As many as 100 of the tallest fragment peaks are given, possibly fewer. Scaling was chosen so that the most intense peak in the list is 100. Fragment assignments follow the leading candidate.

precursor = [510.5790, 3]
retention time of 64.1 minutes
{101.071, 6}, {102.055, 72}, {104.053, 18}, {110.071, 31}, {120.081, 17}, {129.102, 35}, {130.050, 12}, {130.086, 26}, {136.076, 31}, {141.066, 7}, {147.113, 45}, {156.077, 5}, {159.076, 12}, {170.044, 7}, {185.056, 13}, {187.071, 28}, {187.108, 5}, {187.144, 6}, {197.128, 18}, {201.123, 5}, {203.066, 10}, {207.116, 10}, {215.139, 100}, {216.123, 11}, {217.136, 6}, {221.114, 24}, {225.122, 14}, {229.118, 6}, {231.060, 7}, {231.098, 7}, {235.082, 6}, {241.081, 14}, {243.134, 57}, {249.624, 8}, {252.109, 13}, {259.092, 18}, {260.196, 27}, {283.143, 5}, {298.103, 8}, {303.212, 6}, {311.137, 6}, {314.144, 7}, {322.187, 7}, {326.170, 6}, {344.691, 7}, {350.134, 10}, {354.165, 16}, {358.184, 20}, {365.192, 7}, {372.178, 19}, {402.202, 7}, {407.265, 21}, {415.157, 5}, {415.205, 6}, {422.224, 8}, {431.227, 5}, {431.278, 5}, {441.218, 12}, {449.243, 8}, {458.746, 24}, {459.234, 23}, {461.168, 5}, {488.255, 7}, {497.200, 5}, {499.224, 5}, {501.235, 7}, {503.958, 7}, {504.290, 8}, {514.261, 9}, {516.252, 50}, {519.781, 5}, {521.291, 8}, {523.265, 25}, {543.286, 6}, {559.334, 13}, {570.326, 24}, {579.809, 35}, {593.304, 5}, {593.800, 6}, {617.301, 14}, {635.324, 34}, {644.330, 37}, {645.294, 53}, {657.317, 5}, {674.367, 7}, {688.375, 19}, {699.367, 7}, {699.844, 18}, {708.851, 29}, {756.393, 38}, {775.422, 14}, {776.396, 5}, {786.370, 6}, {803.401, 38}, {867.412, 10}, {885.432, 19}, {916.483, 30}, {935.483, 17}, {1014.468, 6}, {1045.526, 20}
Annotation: [(147.11, "y1 +K"), (260.20, "y2 +L"), (407.27, "y3 +F"), (570.33, "y4 +Y"), (699.37, "y5 +E"), (756.39, "y6 +G"), (885.43, "y7 +E"), (1014.47, "y8 +E"), (358.18, "b3 +RSN"), (459.23, "b4 +T"), (516.25, "b5 +G"), (645.29, "b6 +E"), (129.10, "y1-H2O"), (130.09, "y1-NH3"), (867.41, "y7-H2O"), (441.22, "b4-H2O"), (221.11, "b4-H2O^2+"), (499.22, "b5-NH3"), (249.62, "b5-H2O^2+"), (314.14, "b6-H2O^2+"), (488.26, "a5"), (617.30, "a6"), (350.13, "internal-GEY"), (497.20, "internal-GEYF"), (102.06, "imm(E)"), (120.08, "imm(F)"), (136.08, "imm(Y)")]
Rank 1: RSNTGEEGEYFLK
Conf.: 99%
PTMs: none
Chemical formula: C66H100N18O24
Monoisotopic mass: 1528.7158 Da
Precursor error: -0.4 ppm
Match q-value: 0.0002
Source protein: RNA-binding protein Nova-2 (NOVA2, Q9UNW9)
Species: Homo sapiens
Order not shown by the fragments: R1-N3

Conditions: The biological source of the sample is Homo sapiens. Recorded for this sample: material: brain; extract: sarkosyl-insoluble fraction; method: label-free LC-MS/MS, Q Exactive Plus. Proteins were cut into peptides with trypsin. Precursor fragmentation: HCD.